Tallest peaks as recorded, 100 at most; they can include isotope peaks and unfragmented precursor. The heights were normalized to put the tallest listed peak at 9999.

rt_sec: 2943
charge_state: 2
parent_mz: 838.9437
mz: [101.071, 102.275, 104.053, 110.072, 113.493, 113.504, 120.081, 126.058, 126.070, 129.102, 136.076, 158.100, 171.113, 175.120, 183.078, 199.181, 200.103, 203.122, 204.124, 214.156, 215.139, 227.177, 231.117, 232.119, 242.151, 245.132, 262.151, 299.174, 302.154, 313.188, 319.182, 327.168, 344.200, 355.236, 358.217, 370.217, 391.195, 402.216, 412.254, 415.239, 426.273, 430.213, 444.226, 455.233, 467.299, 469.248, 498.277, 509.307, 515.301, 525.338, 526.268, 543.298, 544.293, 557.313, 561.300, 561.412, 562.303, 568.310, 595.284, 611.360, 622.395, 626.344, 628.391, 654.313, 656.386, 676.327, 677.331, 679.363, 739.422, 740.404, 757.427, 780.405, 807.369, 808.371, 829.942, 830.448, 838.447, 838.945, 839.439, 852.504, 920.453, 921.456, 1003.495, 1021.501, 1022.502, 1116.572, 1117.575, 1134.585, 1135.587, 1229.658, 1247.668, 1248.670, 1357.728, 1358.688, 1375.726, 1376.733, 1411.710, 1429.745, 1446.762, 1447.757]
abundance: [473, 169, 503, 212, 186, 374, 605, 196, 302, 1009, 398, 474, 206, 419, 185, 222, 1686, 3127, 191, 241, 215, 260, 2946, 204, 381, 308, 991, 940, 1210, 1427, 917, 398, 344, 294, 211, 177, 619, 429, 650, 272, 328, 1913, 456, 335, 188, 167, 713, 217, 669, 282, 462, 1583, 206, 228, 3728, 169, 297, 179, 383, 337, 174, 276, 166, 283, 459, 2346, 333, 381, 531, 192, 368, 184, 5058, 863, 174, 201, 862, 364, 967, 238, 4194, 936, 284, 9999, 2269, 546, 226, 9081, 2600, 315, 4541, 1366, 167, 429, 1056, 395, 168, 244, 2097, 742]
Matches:
#1 MVAQLLTLMDGLESR - 99%
Calculated mass: 1675.8637 Da; Bonds covered: 12 of 14; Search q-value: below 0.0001; Protein match: CDC48 cell division cycle protein family member (MMP0176, Q6M0U2); Species: Methanococcus maripaludis; Neutral mass: 1675.873 Da; Residues the ladder does not order: M1-V2, G11-L12
Fragment assignments:
* 101.071 = immonium Q
* 104.053 = immonium M
* 171.113 = internal VA
* 175.120 = y1
* 199.181 = internal LL-CO
* 200.103 = internal AQ
* 203.122 = a2
* 204.124 = a2 M+1
* 214.156 = internal QL-CO
* 215.139 = internal LT
* 227.177 = internal LL
* 231.117 = b2
* 232.119 = b2 M+1
* 242.151 = internal QL
* 245.132 = internal LM
* 262.151 = y2
* 299.174 = internal VAQ
* 302.154 = b3
* 313.188 = internal AQL
* 355.236 = internal QLL
* 391.195 = y3
* 402.216 = a4
* 412.254 = internal VAQL
* 426.273 = internal AQLL
* 430.213 = b4
* 515.301 = a5
* 526.268 = b5-NH3
* 543.298 = b5
* 561.300 = y5
* 562.303 = y5 M+1
* 628.391 = a6
* 656.386 = b6
* 676.327 = y6
* 677.331 = y6 M+1
* 679.363 = y12-H2O²⁺
* 739.422 = b7-H2O
* 740.404 = b7-NH3
* 757.427 = b7
* 807.369 = y7
* 808.371 = y7 M+1
* 829.942 = precursor-H2O²⁺
* 830.448 = precursor-H2O²⁺ M+1
* 838.945 = precursor²⁺
* 852.504 = b8-H2O
* 920.453 = y8
* 921.456 = y8 M+1
* 1003.495 = y9-H2O
* 1021.501 = y9
* 1022.502 = y9 M+1
* 1116.572 = b10
* 1117.575 = b10 M+1
* 1134.585 = y10
* 1135.587 = y10 M+1
* 1229.658 = y11-H2O
* 1247.668 = y11
* 1248.670 = y11 M+1
* 1357.728 = y12-H2O
* 1375.726 = y12
* 1376.733 = y12 M+1
* 1429.745 = y13-NH3
* 1446.762 = y13
* 1447.757 = y13 M+1

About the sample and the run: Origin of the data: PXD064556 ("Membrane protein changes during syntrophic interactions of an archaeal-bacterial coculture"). The study covers Nitratidesulfovibrio vulgaris str. Hildenborough and Methanococcus maripaludis S2. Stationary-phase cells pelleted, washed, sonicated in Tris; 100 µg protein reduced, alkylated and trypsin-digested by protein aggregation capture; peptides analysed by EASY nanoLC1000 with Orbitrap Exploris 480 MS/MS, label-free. The sample: treatment: monoculture; material: whole cells; medium: CCMA medium, anaerobic, 37 °C; time: stationary phase. Protease used: trypsin. For these measurements the instrument was Orbitrap Exploris 480 and fragmentation was done by HCD.